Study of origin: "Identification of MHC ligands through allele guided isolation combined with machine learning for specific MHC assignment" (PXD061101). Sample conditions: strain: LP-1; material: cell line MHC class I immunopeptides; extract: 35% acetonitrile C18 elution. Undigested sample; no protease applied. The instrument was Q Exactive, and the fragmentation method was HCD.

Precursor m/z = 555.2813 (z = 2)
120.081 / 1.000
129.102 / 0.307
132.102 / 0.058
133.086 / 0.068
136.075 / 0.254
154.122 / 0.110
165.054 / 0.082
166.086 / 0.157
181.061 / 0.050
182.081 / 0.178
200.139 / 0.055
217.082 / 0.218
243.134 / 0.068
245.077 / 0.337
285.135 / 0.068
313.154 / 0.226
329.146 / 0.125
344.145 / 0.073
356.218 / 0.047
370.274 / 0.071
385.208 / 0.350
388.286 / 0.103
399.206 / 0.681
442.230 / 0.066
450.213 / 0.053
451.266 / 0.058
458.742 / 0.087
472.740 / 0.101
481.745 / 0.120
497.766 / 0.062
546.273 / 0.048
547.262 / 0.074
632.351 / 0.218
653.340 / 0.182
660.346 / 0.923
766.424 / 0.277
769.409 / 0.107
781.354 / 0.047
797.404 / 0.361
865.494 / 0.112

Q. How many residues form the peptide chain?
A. Its length is 9 residues.

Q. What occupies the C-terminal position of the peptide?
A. It is phenylalanine (F).

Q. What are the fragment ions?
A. 166.086 (y(1) +F) | 313.154 (y(2) +F) | 450.213 (y(3) +H) | 497.766 (y(8)(2+)) | 547.262 (b(5)) | 660.346 (b(6) +L) | 797.404 (b(7) +H) | 399.206 (b(7)(2+)) | 472.740 (b(8)(2+) +F) | 632.351 (a(6)) | 769.409 (a(7)) | 546.273 (precursor-H2O(2+)) | 285.135 (int HF) | 120.081 (immonium F)

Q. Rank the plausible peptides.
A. DRFAGLHFF (confidence 99%)

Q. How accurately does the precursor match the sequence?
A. Calculation gives m/z 555.2800, hence an error of +2.4 ppm.

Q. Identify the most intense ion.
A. m/z 120.081, ion immonium F, the immonium ion of phenylalanine.